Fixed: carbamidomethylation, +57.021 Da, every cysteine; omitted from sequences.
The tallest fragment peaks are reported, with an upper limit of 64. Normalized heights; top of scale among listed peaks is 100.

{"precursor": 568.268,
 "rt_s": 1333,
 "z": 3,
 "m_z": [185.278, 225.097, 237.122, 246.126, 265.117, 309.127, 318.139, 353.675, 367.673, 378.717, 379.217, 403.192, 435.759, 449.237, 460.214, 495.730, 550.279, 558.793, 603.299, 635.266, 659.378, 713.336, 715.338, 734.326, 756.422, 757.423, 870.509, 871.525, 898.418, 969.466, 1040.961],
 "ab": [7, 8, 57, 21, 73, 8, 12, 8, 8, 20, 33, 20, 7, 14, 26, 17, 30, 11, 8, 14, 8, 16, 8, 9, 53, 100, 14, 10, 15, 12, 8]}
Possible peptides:
#1 CLSHHVANAYTSSQK (prob. 0.99)
Mods: only the fixed ones; Elemental formula: C71H111N23O24S; Cleavages seen: 9 of 14; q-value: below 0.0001; Protein: Torsin-1A-interacting protein 1 (LOC100755074, G3H7J2); Protein positions: 319-333; Organism: Cricetulus griseus
Peaks accounted for: [(246.126, "a2"), (318.139, "b5(2+)"), (367.673, "b6(2+)"), (403.192, "b7(2+)"), (449.237, "y4"), (460.214, "b8(2+)"), (495.730, "b9(2+)"), (550.279, "y5"), (603.299, "y11(2+)"), (635.266, "b5"), (713.336, "y6"), (715.338, "y13(2+)"), (734.326, "b6"), (898.418, "y8"), (969.466, "y9")]

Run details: The material is from Cricetulus griseus. The digest was prepared with trypsin. Acquired on Orbitrap Eclipse with HCD.